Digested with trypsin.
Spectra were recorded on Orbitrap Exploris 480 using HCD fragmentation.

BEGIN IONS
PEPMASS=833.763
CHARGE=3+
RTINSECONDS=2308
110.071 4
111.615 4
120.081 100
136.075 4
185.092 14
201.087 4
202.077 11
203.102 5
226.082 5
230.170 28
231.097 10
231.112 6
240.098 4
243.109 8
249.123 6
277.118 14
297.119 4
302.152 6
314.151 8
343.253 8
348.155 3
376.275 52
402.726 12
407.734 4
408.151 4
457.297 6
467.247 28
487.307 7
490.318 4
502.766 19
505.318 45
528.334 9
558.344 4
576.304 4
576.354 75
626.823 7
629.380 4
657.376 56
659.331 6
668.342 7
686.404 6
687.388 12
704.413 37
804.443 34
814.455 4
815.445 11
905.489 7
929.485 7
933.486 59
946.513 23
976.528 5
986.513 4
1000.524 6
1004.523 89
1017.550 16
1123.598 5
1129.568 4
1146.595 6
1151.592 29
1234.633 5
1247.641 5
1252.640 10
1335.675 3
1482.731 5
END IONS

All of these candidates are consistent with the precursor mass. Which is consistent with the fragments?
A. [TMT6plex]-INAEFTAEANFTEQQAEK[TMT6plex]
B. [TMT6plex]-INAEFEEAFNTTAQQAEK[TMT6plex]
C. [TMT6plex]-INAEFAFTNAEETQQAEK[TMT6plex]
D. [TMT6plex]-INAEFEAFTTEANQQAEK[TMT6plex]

Candidate D. Ion matches (b and y): 11 for A, 10 for B, 10 for C and 18 for D.

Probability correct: 99%
Fragment matches: 120.081 = Imm-F, 185.092 = internal TT-H2O, 201.087 = internal AE, 203.102 = internal TT, 230.170 = whole tag, 231.097 = internal TE, 231.112 = internal FT-H2O, 243.109 = internal NQ, 249.123 = internal FT, 277.118 = internal EF, 343.253 = b1, 348.155 = internal AEF, 376.275 = y1, 407.734 = y5-H2O^2+, 457.297 = b2, 487.307 = y2-H2O, 505.318 = y2, 528.334 = b3, 558.344 = y3-H2O, 576.354 = y3, 629.380 = a4, 657.376 = b4, 686.404 = y4-H2O, 687.388 = y4-NH3, 704.413 = y4, 804.443 = b5, 814.455 = y5-H2O, 815.445 = y5-NH3, 905.489 = a6, 929.485 = y6-NH3, 933.486 = b6, 946.513 = y6, 976.528 = a7, 986.513 = b7-H2O, 1000.524 = y7-NH3, 1004.523 = b7, 1017.550 = y7, 1123.598 = a8, 1129.568 = y8-NH3, 1146.595 = y8, 1151.592 = b8, 1234.633 = b9-H2O, 1247.641 = y9, 1252.640 = b9, 1335.675 = b10-H2O, 1482.731 = b11